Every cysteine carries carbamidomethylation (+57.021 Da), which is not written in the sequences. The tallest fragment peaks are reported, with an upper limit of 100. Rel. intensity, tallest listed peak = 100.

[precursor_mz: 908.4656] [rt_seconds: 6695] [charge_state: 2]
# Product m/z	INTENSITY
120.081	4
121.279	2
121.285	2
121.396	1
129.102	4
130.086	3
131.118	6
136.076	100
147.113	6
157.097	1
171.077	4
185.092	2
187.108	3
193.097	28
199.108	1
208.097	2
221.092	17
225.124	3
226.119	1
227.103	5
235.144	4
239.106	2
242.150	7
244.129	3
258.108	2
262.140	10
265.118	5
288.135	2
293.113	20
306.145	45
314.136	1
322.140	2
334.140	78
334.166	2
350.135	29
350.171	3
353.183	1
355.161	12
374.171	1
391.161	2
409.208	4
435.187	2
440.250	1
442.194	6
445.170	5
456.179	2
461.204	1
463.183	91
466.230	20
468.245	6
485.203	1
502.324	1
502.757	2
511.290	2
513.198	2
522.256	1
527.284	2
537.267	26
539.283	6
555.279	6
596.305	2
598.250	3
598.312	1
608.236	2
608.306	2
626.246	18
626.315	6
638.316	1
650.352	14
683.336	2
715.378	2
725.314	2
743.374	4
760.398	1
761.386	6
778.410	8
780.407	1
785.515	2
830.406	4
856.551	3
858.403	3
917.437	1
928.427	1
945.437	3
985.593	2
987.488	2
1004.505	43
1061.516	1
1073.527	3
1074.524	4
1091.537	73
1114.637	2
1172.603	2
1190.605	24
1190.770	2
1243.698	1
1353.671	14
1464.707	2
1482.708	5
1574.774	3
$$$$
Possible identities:
1. LQTDDEEEAGLLELLK 0.80
Matched peaks:
ion	m/z
y1-18	129.102
y1-17	130.086
y1	147.113
b2-17	225.124
b2	242.150
y4	502.324
y7	785.515
y8	856.551
y9	985.593
y10	1114.637
y14	1574.774

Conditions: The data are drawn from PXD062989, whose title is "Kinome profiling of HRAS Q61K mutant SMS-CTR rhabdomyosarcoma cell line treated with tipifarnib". Material from Homo sapiens was analysed. Experimental condition: strain: SMS-CTR; material: rhabdomyosarcoma cell line; genotype: HRAS Q61K mutant; extract: multiplexed kinase inhibitor bead enrichment. The proteins were cleaved with trypsin. Fragment spectra were generated by HCD and measured on Q Exactive HF.